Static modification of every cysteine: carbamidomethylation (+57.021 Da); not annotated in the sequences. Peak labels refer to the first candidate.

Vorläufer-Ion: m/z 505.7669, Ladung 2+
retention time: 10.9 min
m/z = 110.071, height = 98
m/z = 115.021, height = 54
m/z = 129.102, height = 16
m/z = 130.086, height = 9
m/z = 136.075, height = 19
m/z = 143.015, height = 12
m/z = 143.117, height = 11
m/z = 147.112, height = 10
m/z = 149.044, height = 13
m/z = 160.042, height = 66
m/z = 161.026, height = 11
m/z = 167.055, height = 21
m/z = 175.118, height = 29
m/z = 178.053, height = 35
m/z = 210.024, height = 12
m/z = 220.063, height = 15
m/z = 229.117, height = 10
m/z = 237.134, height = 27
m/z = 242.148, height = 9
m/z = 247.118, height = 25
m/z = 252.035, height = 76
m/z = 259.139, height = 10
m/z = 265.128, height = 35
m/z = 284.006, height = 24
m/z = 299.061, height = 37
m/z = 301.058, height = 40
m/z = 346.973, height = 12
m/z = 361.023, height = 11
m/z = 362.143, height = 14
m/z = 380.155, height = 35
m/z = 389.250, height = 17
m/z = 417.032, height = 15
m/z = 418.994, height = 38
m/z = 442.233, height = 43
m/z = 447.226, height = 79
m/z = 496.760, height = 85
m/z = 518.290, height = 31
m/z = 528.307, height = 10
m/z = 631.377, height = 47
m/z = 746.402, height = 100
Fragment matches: y1 = 175.118 | y3 = 389.250 | y4 = 518.290 | y5 = 631.377 | y6 = 746.402 | y7^2+ = 442.233 | b2 = 265.128 | b3 = 380.155 | y2-NH3 = 259.139 | b2-H2O = 247.118 | b3-H2O = 362.143 | a2 = 237.134 | p-H2O^2+ = 496.760 | int(DI) = 229.117 | imm. H = 110.071
Possible peptides:
  [+27.9949]-VHDIEITR (85%)
Mods: formylation on the N-terminus; Precursor error: -0.0 ppm; Explained intensity: 48%; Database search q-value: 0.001; Protein: Calcium-transporting ATPase PAT1 (patA, P54678); Neutral mass: 1009.519 Da; Order not shown by the fragments: I6-T7

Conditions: Organisms in this study: Dictyostelium discoideum and Salmonella enterica subsp. enterica serovar Typhimurium str. 14028S. Vacuole-enriched fractions run on NuPAGE 4-12% gel, each lane cut into 10 slices, reduced, alkylated, in-gel trypsin digestion, C18 desalting; nano-LC (EASY-nLC 1000, 15 cm C18, 30 min gradient) on Q Exactive Plus, DDA top-10 HCD. Recorded for this sample: fraction: gel slice 1. The digest was prepared with trypsin. Fragmentation by HCD.